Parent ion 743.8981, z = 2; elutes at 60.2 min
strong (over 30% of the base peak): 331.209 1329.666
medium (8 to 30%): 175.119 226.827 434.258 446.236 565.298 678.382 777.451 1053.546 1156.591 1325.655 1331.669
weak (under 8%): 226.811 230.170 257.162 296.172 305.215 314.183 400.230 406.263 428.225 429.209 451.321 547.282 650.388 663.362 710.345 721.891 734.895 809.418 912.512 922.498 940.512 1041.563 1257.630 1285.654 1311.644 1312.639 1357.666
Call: (+304.21)-EMIVYTN(+0.98)GVR
Confidence: 0.99
Alternatives: none close
Theoretical neutral mass: 1485.7822 Da | Mass error: -0.4 ppm | Matched intensity: 57% | Bond coverage: 8 of 9 | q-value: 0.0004 | From protein: Uncharacterized protein (Bd0278, Q6MR23) | Taxon: Bdellovibrio bacteriovorus | Neutral mass: 1485.782 Da
Peak annotations:
y(1) +R 175.119
y(3) +GV 331.209
y(4) +N(+0.98) 446.236
y(5) +T 547.282
y(6) +Y 710.345
y(7) +V 809.418
y(8) +I 922.498
y(9) +M 1053.546
b(1) +(+304.21)-E 434.258
b(2) +M 565.298
b(3) +I 678.382
b(4) +V 777.451
b(5) +Y 940.512
b(6) +T 1041.563
b(7) +N(+0.98) 1156.591
y(2)-NH3 257.162
y(3)-NH3 314.183
y(4)-H2O 428.225
y(4)-NH3 429.209
a(1) 406.263
a(3) 650.388
precursor-H2O++ 734.895
tag ion 305.215

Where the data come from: The proteins were cleaved with trypsin. Mass spectrometer: Orbitrap Fusion Lumos.